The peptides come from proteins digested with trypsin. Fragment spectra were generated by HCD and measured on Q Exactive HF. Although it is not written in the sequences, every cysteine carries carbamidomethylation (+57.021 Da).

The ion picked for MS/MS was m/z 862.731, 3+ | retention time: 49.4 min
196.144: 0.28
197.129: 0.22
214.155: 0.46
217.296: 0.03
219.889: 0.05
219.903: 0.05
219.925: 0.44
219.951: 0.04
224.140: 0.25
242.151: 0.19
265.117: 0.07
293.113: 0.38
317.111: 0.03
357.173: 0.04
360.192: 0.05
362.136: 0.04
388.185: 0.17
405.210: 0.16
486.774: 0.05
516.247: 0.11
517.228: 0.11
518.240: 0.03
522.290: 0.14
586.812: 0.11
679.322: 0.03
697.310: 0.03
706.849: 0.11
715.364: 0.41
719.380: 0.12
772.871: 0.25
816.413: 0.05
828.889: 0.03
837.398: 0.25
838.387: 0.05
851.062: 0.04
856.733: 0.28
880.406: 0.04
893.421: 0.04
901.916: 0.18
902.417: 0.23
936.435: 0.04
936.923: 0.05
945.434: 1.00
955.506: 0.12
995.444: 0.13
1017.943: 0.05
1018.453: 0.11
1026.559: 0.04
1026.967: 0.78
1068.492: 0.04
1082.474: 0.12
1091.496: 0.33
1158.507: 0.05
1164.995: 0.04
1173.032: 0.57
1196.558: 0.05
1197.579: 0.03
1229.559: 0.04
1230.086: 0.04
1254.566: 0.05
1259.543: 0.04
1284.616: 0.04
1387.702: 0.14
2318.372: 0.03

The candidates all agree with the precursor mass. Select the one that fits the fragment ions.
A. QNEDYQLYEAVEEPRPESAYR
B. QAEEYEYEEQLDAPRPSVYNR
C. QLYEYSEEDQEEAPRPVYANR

Candidate C, QLYEYSEEDQEEAPRPVYANR.

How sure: high
Fragment assignments:
- PV internal, 197.129
- a2, 214.155
- b2-H2O, 224.140
- b2, 242.151
- YE-CO internal, 265.117
- YE internal, 293.113
- y3, 360.192
- b3-NH3, 388.185
- b3, 405.210
- y8^2+, 486.774
- b4-H2O, 516.247
- b4-NH3, 517.228
- y9^2+, 522.290
- y10^2+, 586.812
- b5-H2O, 679.322
- b5, 697.310
- y12-NH3^2+, 706.849
- y12^2+, 715.364
- y6, 719.380
- y13^2+, 772.871
- y14-NH3^2+, 828.889
- y14^2+, 837.398
- parent-H2O^3+, 856.733
- y15-NH3^2+, 893.421
- y15^2+, 901.916
- y15^2+ isotope, 902.417
- y16-H2O^2+, 936.435
- y16-NH3^2+, 936.923
- y16^2+, 945.434
- y8-NH3, 955.506
- y17-H2O^2+, 1017.943
- y17-NH3^2+, 1018.453
- y9-NH3, 1026.559
- y17^2+, 1026.967
- y18-H2O^2+, 1082.474
- y18^2+, 1091.496
- y19^2+, 1173.032
- y20^2+, 1229.559
- y11-NH3, 1284.616